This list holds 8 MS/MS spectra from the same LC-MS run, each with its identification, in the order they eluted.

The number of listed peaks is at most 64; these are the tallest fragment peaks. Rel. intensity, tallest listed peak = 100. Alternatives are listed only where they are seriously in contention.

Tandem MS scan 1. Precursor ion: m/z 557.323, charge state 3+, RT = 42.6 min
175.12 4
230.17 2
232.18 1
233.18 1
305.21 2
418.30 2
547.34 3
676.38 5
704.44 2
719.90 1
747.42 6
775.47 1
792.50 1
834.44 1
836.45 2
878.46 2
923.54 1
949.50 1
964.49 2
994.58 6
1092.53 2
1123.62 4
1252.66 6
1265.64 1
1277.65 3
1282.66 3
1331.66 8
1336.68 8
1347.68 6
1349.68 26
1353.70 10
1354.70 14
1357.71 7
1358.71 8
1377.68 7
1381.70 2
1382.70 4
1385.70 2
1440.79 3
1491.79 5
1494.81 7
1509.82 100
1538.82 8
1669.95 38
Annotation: 175.12 y1, 792.50 y4, 923.54 y5, 994.58 y6, 1123.62 y7, 1252.66 y8, 418.30 b1, 547.34 b2, 676.38 b3, 747.42 b4, 878.46 b5, 949.50 b6, 704.44 y3-NH3, 775.47 y4-NH3, 1669.95 p, 305.21 intact tag
Proposed peptide: (+304.21)-LEEAMANK(+304.21)R (0.90)
Modifications: a TMTpro tag on the N-terminus and a TMTpro tag on K8 | Share of listed intensity explained: 26% | Taxon: Rattus norvegicus

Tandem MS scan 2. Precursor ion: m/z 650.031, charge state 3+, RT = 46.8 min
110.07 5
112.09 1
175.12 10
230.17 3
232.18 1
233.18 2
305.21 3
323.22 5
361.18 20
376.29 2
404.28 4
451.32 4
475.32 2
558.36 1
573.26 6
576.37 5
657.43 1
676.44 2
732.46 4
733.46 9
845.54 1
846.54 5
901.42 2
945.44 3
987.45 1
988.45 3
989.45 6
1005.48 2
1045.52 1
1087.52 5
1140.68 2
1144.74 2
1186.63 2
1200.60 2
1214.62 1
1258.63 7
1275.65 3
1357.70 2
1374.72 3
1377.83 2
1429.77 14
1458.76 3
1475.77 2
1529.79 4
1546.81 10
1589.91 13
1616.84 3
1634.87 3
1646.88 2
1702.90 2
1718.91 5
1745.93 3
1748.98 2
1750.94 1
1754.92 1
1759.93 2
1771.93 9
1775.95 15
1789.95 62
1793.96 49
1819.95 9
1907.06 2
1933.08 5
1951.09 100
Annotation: 175.12 y1, 361.18 y3, 573.26 y5, 404.28 b1, 475.32 b2, 576.37 b3, 732.46 b5, 845.54 b6, 987.45 y9-NH3, 558.36 b3-H2O, 657.43 b4-H2O, 376.29 a1, 112.09 R-NH3 immonium, 305.21 intact tag
Proposed peptide: (+304.21)-VATVGLVSSTRPDGER (0.90)
Modifications: a TMTpro tag on the N-terminus | Share of listed intensity explained: 14% | Taxon: Rattus norvegicus

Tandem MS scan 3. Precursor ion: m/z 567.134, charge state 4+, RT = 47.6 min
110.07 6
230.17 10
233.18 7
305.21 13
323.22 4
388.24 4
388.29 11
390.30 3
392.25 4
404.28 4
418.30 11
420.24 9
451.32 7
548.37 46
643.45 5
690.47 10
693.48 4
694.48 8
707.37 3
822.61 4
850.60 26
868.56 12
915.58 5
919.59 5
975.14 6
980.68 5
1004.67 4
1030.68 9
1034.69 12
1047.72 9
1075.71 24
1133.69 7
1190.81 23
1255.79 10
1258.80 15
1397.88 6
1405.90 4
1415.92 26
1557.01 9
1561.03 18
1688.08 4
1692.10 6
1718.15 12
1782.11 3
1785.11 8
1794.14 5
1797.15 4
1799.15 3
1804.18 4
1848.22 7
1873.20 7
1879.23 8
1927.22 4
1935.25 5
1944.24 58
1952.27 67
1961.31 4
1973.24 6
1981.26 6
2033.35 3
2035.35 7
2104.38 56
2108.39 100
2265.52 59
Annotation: 451.32 y1, 548.37 y2, 980.68 y3, 1190.81 y5, 1415.92 y8, 1848.22 y9, 418.30 b1, 850.60 b2, 1004.67 b4, 1075.71 b5, 1718.15 b8, 390.30 a1, 822.61 a2, 1047.72 a5, 2265.52 p, 643.45 internal-PLK(+304.21), 868.56 internal-PGAPLK(+304.21), 305.21 intact tag
Proposed peptide: (+304.21)-LK(+304.21)PGAPLK(+304.21)PK(+304.21) (0.99)
Modifications: a TMTpro tag on the N-terminus, a TMTpro tag on K2, a TMTpro tag on K8 and a TMTpro tag on K10 | Share of listed intensity explained: 35% | Taxon: Rattus norvegicus

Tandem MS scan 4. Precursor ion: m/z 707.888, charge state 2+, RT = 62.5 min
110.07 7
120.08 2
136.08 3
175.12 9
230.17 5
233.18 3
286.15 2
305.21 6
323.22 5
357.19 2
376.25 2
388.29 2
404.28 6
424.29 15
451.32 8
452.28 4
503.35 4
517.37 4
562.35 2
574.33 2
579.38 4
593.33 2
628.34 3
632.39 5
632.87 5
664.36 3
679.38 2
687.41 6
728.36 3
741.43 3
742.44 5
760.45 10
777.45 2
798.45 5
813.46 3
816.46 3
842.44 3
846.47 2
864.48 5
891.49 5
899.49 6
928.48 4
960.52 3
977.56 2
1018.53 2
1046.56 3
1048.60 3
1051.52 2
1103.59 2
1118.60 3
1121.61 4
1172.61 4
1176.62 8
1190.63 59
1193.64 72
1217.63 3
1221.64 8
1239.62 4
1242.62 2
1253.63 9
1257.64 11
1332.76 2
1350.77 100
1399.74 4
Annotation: 175.12 y1, 574.33 y5, 687.41 y6, 816.46 y7, 452.28 b1, 728.36 b3, 928.48 b5, 286.15 y2-NH3, 357.19 y3-NH3, 798.45 y7-H2O, 899.49 y8-CH4SO, 664.36 b3-CH4SO, 777.45 b4-CH4SO, 864.48 b5-CH4SO, 977.56 b6-CH4SO, 1048.60 b7-CH4SO, 424.29 a1, 120.08 F immonium, 305.21 intact tag
Proposed peptide: (+304.21)-FM(+15.99)ELSLAQR (0.90)
Modifications: a TMTpro tag on the N-terminus and oxidation on M2 | Share of listed intensity explained: 17% | Taxon: Rattus norvegicus

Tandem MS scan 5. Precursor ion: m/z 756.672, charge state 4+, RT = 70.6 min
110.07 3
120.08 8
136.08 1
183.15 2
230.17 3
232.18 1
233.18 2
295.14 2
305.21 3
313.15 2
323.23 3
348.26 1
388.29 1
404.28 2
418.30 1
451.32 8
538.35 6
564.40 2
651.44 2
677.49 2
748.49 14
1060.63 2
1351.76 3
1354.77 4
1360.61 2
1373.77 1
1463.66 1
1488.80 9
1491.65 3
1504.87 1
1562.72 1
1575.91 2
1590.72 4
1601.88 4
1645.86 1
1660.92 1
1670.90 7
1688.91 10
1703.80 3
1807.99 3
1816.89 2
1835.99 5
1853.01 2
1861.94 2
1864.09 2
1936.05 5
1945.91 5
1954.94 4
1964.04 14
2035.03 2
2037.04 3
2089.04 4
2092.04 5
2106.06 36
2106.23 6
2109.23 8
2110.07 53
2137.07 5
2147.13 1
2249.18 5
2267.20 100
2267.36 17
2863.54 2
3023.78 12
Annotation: 451.32 y1, 538.35 y2, 651.44 y3, 748.49 y4, 1060.63 y7, 1373.77 b11, 1488.80 b12, 1601.88 b13, 1688.91 b14, 1835.99 b15, 1964.04 b16, 1670.90 b14-H2O, 348.26 a1, 1660.92 a14, 1807.99 a15, 1936.05 a16, 295.14 internal-QPS-H2O, 313.15 internal-QPS, 120.08 F immonium, 305.21 intact tag
Proposed peptide: (+304.21)-AISSEGARPTVDLSFQPSQPLSK(+304.21) (0.90)
Modifications: a TMTpro tag on the N-terminus and a TMTpro tag on K23 | Share of listed intensity explained: 25% | Taxon: Rattus norvegicus

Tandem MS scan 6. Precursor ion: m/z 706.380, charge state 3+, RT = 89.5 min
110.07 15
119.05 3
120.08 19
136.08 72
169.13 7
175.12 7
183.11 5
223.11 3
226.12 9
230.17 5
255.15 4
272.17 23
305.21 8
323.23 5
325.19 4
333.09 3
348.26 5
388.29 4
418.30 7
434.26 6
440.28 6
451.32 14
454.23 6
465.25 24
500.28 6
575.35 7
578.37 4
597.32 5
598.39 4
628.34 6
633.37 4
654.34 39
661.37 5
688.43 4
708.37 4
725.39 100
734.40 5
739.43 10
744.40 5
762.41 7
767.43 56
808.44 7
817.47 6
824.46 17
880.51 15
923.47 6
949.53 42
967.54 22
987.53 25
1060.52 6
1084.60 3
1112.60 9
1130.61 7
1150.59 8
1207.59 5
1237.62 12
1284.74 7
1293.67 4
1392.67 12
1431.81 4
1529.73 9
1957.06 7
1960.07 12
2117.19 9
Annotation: 175.12 y1, 272.17 y2, 500.28 y4, 628.34 y5, 725.39 y6, 824.46 y7, 987.53 y8, 1150.59 y9, 1237.62 y10, 434.26 b1, 597.32 b2, 654.34 b3, 767.43 b4, 880.51 b5, 967.54 b6, 1130.61 b7, 1293.67 b8, 255.15 y2-NH3, 708.37 y6-NH3, 949.53 b6-H2O, 1112.60 b7-H2O, 739.43 a4, 226.12 internal-PQ, 325.19 internal-VPQ, 454.23 internal-PQVE, 136.08 Y immonium, 305.21 intact tag
Proposed peptide: (+304.21)-EYGLLSYYVPQVEPR (0.99)
Modifications: a TMTpro tag on the N-terminus | Share of listed intensity explained: 67% | Taxon: Rattus norvegicus

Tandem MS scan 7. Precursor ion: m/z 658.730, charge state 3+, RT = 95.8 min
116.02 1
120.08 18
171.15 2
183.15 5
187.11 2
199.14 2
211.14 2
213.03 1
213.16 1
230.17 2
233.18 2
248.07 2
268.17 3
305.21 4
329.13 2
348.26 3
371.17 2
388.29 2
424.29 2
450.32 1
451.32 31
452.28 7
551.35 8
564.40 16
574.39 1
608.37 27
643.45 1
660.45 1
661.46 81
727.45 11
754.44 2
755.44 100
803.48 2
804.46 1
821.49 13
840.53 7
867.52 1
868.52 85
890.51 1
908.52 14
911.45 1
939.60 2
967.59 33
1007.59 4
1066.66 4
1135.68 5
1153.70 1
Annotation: 451.32 y1, 564.40 y2, 661.46 y3, 821.49 y4, 908.52 y5, 1007.59 y6, 452.28 b1, 551.35 b2, 608.37 b3, 755.44 b4, 868.52 b5, 967.59 b6, 1066.66 b7, 1153.70 b8, 643.45 y3-H2O, 803.48 y4-H2O, 804.46 y4-NH3, 890.51 y5-H2O, 1135.68 b8-H2O, 424.29 a1, 727.45 a4, 840.53 a5, 939.60 a6, 171.15 internal-VV-CO, 183.15 internal-PL-CO, 187.11 internal-VS, 199.14 internal-VV, 211.14 internal-PL, 213.16 internal-IV, 248.07 internal-SC(+57.02), 371.17 internal-C(+57.02)PL, 120.08 F immonium, 305.21 intact tag
Proposed peptide: (+304.21)-FVGFIVVSC(+57.02)PLK(+304.21) (0.99)
Modifications: a TMTpro tag on the N-terminus, carbamidomethylation on C9 and a TMTpro tag on K12 | Share of listed intensity explained: 95% | Taxon: Rattus norvegicus

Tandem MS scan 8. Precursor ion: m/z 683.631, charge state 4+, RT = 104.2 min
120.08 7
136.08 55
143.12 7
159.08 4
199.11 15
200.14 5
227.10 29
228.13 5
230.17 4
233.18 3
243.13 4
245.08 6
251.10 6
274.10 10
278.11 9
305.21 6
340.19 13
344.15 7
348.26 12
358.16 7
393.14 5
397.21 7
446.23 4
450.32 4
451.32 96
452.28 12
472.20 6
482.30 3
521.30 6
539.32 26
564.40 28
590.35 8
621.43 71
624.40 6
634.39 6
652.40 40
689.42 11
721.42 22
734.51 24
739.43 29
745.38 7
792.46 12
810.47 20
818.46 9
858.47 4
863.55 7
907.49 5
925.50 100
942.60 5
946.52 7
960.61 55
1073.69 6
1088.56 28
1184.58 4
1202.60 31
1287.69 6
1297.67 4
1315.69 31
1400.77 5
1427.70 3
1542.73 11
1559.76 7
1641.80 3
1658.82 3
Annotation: 451.32 y1, 564.40 y2, 621.43 y3, 734.51 y4, 863.55 y5, 960.61 y6, 1073.69 y7, 452.28 b1, 539.32 b2, 652.40 b3, 739.43 b4, 810.47 b5, 925.50 b6, 1088.56 b7, 1202.60 b8, 1315.69 b9, 1559.76 b11, 1658.82 b12, 942.60 y6-H2O, 521.30 b2-H2O, 634.39 b3-H2O, 721.42 b4-H2O, 792.46 b5-H2O, 907.49 b6-H2O, 1297.67 b9-H2O, 1427.70 b10-NH3, 1542.73 b11-NH3, 1641.80 b12-NH3, 624.40 a3, 1287.69 a9, 159.08 internal-SA, 199.11 internal-PE-CO, 200.14 internal-NL-CO, 227.10 internal-PE, 228.13 internal-NL, 243.13 internal-LE, 245.08 internal-ED, 274.10 internal-SAD, 278.11 internal-YN, 340.19 internal-LPE, 344.15 internal-EDV, 358.16 internal-LED, 393.14 internal-DYN, 397.21 internal-PELG, 472.20 internal-NLED, 120.08 F immonium, 136.08 Y immonium, 305.21 intact tag
Proposed peptide: (+304.21)-FSISADYNLEDVLPELGIK(+304.21) (0.99)
Modifications: a TMTpro tag on the N-terminus and a TMTpro tag on K19 | Share of listed intensity explained: 90%

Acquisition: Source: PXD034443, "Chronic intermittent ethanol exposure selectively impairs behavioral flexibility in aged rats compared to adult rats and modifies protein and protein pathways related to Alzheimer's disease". The sample was taken from Rattus norvegicus. enzyme=trypsin. Tandem mass spectra were obtained on Q Exactive HF.